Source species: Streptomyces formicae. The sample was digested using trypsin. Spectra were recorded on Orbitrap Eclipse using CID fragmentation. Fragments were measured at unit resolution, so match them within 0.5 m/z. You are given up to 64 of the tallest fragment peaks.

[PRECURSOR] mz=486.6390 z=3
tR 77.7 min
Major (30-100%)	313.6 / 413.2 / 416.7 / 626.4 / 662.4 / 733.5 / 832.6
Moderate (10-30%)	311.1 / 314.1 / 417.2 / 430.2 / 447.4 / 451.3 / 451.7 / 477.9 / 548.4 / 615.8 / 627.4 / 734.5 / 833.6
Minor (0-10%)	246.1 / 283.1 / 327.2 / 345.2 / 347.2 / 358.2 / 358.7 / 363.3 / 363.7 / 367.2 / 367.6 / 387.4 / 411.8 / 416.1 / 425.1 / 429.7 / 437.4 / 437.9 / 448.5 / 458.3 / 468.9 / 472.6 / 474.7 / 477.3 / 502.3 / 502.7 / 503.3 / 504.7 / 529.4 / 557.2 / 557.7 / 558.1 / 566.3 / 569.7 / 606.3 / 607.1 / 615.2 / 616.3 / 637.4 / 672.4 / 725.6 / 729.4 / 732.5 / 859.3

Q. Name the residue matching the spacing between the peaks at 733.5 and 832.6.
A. Spacing 99.1 -> valine (V), residue mass 99.1.

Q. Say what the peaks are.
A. 246.1 [y2 +AR], 345.2 [y3 +V], 458.3 [y4 +L], 529.4 [y5 +A], 626.4 [y6 +P], 313.6 [y6++], 725.6 [y7 +V], 363.3 [y7++], 733.5 [b4], 832.6 [b5 +V], 416.7 [b5++], 548.4 [b8-H2O++], 627.4 [y6 M+1], 734.5 [b4 M+1], 833.6 [b5 M+1]

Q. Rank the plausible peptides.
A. [TMTpro]-VVTEVPALVAR
Confidence in the match: 99%

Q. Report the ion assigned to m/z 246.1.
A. That peak, m/z 246.1, is y2: the last 2 residues (AR), charge 1+.